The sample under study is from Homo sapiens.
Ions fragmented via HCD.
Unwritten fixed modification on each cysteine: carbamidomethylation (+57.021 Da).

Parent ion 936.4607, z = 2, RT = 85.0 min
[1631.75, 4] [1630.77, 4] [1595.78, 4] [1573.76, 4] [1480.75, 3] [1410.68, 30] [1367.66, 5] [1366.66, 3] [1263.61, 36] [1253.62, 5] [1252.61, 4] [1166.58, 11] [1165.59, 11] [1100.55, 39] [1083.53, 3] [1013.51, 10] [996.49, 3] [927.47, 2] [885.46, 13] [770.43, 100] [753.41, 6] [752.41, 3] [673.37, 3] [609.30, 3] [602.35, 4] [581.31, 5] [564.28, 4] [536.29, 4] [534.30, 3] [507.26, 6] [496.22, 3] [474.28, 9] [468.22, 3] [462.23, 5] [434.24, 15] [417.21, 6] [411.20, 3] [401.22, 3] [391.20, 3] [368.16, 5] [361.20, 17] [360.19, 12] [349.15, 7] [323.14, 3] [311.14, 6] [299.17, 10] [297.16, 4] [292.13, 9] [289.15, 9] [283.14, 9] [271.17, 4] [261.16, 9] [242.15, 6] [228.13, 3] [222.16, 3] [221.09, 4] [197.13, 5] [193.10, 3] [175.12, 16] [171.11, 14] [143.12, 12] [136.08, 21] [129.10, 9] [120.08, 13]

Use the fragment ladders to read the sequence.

Precursor m/z 936.4607 at 2+ works out to 1870.907 Da neutral mass.

Here is the y series, read from the C-terminus and starting from water plus a proton (19.018):
y1 175.12: +156.10 = R
y2 361.20: +186.08 = W
y3 474.28: +113.08 = L/I
y5 673.37: +199.09 = a gap that may be A + Q (this step gives no order)
y6 770.43: +97.06 = P
y7 885.46: +115.03 = D
y8 1013.51: +128.05 = Q
y9 1100.55: +87.04 = S
y10 1263.61: +163.06 = Y
y11 1410.68: +147.07 = F
y13 1630.77: +220.09 = a gap that may be G + Y (this step gives no order)
MH+ minus the last y ion: 241.14 = a gap that may be L/I + Q (this step gives no order)

b-ion ladder, read starting at the N-terminus, from a single proton (1.007):
b2 171.11: +170.10 = a gap that may be A + V, or G + L/I (this step gives no order)
b3 242.15: +71.04 = A
b4 299.17: +57.02 = G
b5 462.23: +163.06 = Y
b6 609.30: +147.07 = F

Sequence with mass gaps: <gap 170.10>AGYFYSQDP<gap 199.09>LWR. L stands for leucine or isoleucine, which have the same mass.

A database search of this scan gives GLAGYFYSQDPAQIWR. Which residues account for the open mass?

170.10: GL, 170.106 by calculation
199.09: AQ, 199.096 by calculation
Calculated mass 1870.900 Da; observed 1870.907 Da.

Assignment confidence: 99%
Ion assignments:
175.12: y1
361.20: y2
474.28: y3
673.37: y5
770.43: y6
885.46: y7
1013.51: y8
507.26: y8^2+
1100.55: y9
1263.61: y10
1410.68: y11
1630.77: y13
171.11: b2
242.15: b3
299.17: b4
462.23: b5
609.30: b6
753.41: y6-17
996.49: y8-17
1083.53: y9-17
143.12: a2
271.17: a4
434.24: a5
581.31: a6
193.10: internal GY-28
221.09: internal GY
283.14: internal YF-28
292.13: internal AGY
297.16: internal PAQ
311.14: internal YF
368.16: internal GYF
120.08: imm. F
136.08: imm. Y